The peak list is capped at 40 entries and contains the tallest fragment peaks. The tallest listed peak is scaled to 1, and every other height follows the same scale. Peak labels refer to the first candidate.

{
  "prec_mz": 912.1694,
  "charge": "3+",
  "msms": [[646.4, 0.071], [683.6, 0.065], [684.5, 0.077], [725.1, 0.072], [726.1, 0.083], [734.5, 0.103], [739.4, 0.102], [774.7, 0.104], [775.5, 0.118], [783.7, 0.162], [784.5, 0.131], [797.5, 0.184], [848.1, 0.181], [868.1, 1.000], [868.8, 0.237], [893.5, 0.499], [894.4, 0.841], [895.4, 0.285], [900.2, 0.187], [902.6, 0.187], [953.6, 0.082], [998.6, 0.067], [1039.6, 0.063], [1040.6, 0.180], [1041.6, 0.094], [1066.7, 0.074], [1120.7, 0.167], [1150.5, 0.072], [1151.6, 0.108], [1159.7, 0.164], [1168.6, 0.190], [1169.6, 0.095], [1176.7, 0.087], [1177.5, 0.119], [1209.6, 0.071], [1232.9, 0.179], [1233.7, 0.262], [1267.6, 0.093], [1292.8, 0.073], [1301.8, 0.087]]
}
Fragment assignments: 739.4: y6, 953.6: y8, 1040.6: y9, 1168.6: y10, 1267.6: y11, 1066.7: y18++, 1159.7: y20++, 1301.8: y22++, 868.1: y22+++, 683.6: b11++, 734.5: b12++, 783.7: b13++, 848.1: b14++, 998.6: b17++, 1120.7: b19++, 1177.5: b20++, 1151.6: y10-NH3, 1041.6: y9 13C, 1169.6: y10 13C
Candidate sequences:
- K[+4.0251]HFGEFFNLNQTVQSTIEDIK[+4.0251]VK[+4.0251]: confident, 99%
PTMs: a SILAC label on K1, a SILAC label on K21 and a SILAC label on K23; Chemical formula: C124H180[2H]12N32O37; Calculated mass: 2733.4879 Da; Intensity explained: 45%; Bonds covered: 11 of 22; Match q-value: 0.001; Neutral mass: 2733.486 Da; Order not shown by the fragments: H2-F3, G4-E5, F6-Q11, T16-I17, E18-D19, K21-K23

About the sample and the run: Origin (species): Homo sapiens. Sample details: strain: 293T; material: cell lysate; extract: streptavidin affinity purification. Proteolysis was carried out with trypsin. What were the spectra measured on? LTQ Orbitrap Velos. Fragment m/z values are accurate only to about 0.5.